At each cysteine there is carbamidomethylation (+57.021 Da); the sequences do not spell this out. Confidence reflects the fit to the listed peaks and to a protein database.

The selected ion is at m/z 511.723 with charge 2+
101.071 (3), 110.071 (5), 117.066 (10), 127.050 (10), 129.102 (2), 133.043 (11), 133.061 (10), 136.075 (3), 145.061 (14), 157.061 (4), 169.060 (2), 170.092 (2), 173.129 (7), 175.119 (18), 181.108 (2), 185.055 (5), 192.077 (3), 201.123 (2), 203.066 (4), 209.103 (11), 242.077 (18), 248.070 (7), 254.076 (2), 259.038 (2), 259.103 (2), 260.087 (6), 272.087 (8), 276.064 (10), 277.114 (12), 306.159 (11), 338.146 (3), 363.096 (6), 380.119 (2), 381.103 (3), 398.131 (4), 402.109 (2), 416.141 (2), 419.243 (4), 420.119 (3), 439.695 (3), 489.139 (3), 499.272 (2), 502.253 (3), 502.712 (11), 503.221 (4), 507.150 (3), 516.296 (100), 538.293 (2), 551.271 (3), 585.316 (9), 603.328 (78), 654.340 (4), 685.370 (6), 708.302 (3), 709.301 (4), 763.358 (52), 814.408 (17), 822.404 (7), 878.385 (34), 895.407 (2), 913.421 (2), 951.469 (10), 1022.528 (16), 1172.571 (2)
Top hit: GSDCSPIMR (secure)
PTMs: only the fixed ones | Bond coverage: 7 of 8 | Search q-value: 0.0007 | From protein: Syntabulin (SYBU, Q9NX95) | Protein positions: 237-245 | Neutral mass: 1021.431 Da | Stretches of unproven order: G1-S2
Fragment assignments: a2 (117.066), b2-H2O (127.050), immonium C(cam) (133.043), b2 (145.061), y1 (175.119), int(SD-H2O) (185.055), int(SD) (203.066), b3-H2O (242.077), int(CS) (248.070), b3 (260.087), int(DC) (276.064), y2 (306.159), int(SDC) (363.096), b4-H2O (402.109), y3 (419.243), b4 (420.119), y7++ (439.695), b5-H2O (489.139), y4-NH3 (499.272), precursor-H2O++ (502.712), b5 (507.150), y4 (516.296), y5-H2O (585.316), y5 (603.328), y6 (763.358), y7 (878.385)

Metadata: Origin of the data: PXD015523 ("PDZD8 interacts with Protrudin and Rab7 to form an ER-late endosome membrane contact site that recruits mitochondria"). Organism of origin: Homo sapiens. Experimental condition: strain: HCT116; material: cells; treatment: DSP crosslinking; extract: immunoprecipitation, on-bead tryptic digest. The protease here was trypsin. The spectra were recorded on Q Exactive Plus. Note that fragments of known charge are reported as if singly charged.